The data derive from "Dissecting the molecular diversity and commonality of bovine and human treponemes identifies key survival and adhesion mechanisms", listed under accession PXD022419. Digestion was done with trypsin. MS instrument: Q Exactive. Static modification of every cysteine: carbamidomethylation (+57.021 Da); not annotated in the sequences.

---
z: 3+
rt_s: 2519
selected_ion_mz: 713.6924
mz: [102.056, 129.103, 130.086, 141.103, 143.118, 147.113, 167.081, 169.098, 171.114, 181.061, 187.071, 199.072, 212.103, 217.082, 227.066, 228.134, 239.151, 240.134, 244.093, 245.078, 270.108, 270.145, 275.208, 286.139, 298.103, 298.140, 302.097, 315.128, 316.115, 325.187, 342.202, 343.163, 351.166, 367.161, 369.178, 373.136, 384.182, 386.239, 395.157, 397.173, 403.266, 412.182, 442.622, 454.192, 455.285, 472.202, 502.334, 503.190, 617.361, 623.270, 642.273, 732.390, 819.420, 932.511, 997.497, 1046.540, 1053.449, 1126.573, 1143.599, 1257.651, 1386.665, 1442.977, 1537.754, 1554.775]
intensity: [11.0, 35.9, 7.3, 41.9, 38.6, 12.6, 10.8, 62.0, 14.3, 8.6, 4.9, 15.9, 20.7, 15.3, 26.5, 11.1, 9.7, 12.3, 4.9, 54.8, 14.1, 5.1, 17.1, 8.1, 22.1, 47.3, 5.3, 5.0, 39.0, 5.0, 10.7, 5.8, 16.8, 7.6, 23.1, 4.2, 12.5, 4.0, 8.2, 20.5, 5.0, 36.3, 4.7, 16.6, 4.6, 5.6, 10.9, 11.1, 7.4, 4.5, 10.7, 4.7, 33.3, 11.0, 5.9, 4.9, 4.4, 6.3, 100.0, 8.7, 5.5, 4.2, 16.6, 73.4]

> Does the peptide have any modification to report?
Modifications to report: none.

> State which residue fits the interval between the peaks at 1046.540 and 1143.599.
The match is proline (P): gap 97.059, residue mass 97.053.

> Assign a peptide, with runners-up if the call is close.
EDAVGIPAENPNLSDDVQKK - almost certain, 99%

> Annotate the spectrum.
102.056: a1
129.103: y1-H2O
130.086: y1-NH3
141.103: int PA-CO
143.118: int AV-CO
147.113: y1
169.098: int PA
171.114: int AV
187.071: int DA
212.103: int NP
217.082: a2
227.066: b2-H2O
228.134: int NL
244.093: int EN
245.078: b2
275.208: y2
286.139: int DAV
298.103: b3-H2O
298.140: int PAE
315.128: int AEN
316.115: b3
325.187: int PNL
343.163: int DVQ
386.239: y3-NH3
397.173: b4-H2O
403.266: y3
412.182: int PAEN
454.192: b5-H2O
472.202: b5
502.334: y4
617.361: y5
642.273: int PNLSDD
732.390: y6
819.420: y7
932.511: y8
1046.540: y9
1126.573: y10-NH3
1143.599: y10
1257.651: y11
1386.665: y12
1537.754: y14-NH3
1554.775: y14

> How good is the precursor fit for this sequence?
The mass error is +2.9 ppm, as the calculated m/z is 713.6903.